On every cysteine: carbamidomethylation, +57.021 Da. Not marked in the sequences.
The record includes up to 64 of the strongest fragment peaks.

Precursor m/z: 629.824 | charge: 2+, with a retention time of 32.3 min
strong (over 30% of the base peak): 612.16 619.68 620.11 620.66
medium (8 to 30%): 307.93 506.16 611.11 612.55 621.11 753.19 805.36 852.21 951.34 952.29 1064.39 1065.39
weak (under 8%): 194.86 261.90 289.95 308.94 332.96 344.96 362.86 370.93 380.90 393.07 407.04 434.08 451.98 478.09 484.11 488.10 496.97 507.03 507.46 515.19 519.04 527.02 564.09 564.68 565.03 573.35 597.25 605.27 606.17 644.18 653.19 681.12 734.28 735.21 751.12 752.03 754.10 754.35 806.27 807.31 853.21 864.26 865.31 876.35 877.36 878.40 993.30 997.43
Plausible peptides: {"GHLVVFSGEADK": 0.99}
Modified residues: none | Chemical formula: C56H87N15O18 | Monoisotopic mass: 1257.6354 Da | Neutral mass: 1257.633 Da
Fragment ions: y9 (951.34), y7 (753.19), y8 (852.21), b3 (307.93), y10 (1064.39), b5 (506.16), y10 isotope (1065.39), y9 isotope (952.29), b4 (407.04), y6 (606.17), b2 (194.86), y8 isotope (853.21), y7-H2O (735.21), b3-H2O (289.95), b5-H2O (488.10), y7 isotope (754.10), y5 (519.04), y2 (261.90), b6 (653.19), y3 (332.96), b10 (997.43)

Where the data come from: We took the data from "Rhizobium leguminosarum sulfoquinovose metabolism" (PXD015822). Sample: Rhizobium cf. leguminosarum. Proteins were cut into peptides with trypsin. Spectra were acquired by CID fragmentation; the instrument was LTQ Orbitrap Elite. MS2 resolution: low (0.5 m/z tolerance).